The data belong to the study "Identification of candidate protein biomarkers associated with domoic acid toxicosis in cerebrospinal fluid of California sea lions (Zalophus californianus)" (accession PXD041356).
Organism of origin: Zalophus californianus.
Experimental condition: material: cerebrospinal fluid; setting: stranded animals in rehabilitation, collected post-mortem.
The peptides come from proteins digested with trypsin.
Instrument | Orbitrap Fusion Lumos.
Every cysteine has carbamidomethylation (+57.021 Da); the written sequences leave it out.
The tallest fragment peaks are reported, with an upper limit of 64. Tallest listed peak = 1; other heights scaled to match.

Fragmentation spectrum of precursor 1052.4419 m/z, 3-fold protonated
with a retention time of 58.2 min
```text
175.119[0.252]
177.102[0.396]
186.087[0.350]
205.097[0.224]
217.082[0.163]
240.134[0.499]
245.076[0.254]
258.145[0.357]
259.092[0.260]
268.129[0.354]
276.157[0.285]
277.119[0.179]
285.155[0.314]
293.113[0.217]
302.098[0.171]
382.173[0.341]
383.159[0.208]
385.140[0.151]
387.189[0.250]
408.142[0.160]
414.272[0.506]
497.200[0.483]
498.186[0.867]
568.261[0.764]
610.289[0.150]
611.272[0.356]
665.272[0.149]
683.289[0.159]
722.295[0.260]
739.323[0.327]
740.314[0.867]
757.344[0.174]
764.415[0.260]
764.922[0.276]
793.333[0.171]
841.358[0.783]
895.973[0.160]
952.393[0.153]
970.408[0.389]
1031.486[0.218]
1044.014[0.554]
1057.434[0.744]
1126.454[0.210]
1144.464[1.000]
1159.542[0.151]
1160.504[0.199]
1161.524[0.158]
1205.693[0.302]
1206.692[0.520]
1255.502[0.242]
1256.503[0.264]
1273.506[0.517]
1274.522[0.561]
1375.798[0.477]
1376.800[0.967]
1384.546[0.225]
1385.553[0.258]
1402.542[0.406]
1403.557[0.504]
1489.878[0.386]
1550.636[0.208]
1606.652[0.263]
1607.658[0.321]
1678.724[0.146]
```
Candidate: QGVDDIEKYEDEGAGFEESSETGDYEEK (near certain, 99%)
Mods: none
Formula: C132H191N31O59
Calculated monoisotopic mass: 3154.2898 Da
Error: +4.4 ppm
Source protein: Microtubule-associated protein 1B isoform X1 (MAP1B, A0A6J2E0P3)
Location: 918-945
Species: Zalophus californianus
Measured neutral mass: 3154.304 Da
Residues the ladder does not order: Q1-G2, D4-E7, K8-A14, G15-F16, Y25-E26, E27-K28
Assignments: 177.102 is int GF-CO, 186.087 is b2, 205.097 is int GF, 217.082 is int ES, 245.076 is int ED, 258.145 is y2-H2O, 259.092 is int EE, 268.129 is b3-NH3, 276.157 is y2, 277.119 is int FE, 285.155 is b3, 293.113 is int YE, 302.098 is int DEG, 382.173 is b4-H2O, 383.159 is b4-NH3, 387.189 is y3-H2O, 408.142 is int YED, 497.200 is b5-H2O, 498.186 is b5-NH3, 568.261 is y4, 610.289 is b6-H2O, 611.272 is b6-NH3, 665.272 is y5-H2O, 683.289 is y5, 722.295 is y6-H2O, 739.323 is b7-H2O, 740.314 is y6, 757.344 is b7, 841.358 is y7, 952.393 is y8-H2O, 970.408 is y8, 1031.486 is b9-NH3, 1057.434 is y9, 1126.454 is y10-H2O, 1144.464 is y10, 1159.542 is b10-H2O, 1160.504 is b10-NH3, 1255.502 is y11-H2O, 1256.503 is y11-NH3, 1273.506 is y11, 1384.546 is y12-H2O, 1385.553 is y12-H2O 13C, 1402.542 is y12, 1403.557 is y12 13C, 1606.652 is y14, 1607.658 is y14 13C